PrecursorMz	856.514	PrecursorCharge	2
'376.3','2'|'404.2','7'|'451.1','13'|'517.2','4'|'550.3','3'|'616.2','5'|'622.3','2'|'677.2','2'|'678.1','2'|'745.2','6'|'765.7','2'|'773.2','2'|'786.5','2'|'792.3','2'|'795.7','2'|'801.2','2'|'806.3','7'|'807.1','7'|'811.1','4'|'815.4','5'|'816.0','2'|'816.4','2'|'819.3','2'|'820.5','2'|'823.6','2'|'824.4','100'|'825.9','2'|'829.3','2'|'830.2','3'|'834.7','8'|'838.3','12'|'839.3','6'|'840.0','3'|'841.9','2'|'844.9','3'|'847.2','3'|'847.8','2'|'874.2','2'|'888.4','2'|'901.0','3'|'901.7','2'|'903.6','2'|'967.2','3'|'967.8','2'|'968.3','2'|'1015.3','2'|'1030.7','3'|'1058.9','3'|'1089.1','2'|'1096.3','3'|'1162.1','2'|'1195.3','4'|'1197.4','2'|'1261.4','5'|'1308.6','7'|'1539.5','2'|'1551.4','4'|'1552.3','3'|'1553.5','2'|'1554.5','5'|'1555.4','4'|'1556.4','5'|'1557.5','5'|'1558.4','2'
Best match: [+304.2071]-VLVEGVNM[+15.9949]VK[+304.2071], 0.99
Calculated mass: 1711.0199 Da; Intensity explained: 17%; Neutral mass: 1711.013 Da; Order not shown by the fragments: G5-V6, N7-M8
Interpreted peaks: 451.1 y1; 517.2 b2; 550.3 y2; 616.2 b3; 745.2 b4; 811.1 y4; 967.2 y6; 1096.3 y7; 1261.4 b9; 1308.6 y9

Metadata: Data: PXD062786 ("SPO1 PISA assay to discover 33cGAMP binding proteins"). Material from Bacillus phage SPO1 was analysed. The study asks which proteins in Bacillus phage SPO1-infected cell lysate bind the bacterial immune signal 3′3′-cGAMP, as part of discovering the anti-CBASS protein Acb4. Lysates were incubated with buffer, 3′3′-cGAMP or 3′3′-cGG, heated across a temperature gradient, and the soluble proteins were compared by TMT-multiplexed proteome integral solubility alteration (PISA) proteomics. Sample details: material: phage-infected cell lysate; extract: soluble protein after heat treatment (PISA); multiplexed conditions: buffer control, 3′3′-cGAMP 200 µM, 3′3′-cGG 200 µM; heat gradient 48–58 °C. Protein cleavage by trypsin. How were the spectra acquired? On Orbitrap Eclipse, using CID. Expect fragment mass errors of up to 0.5 m/z.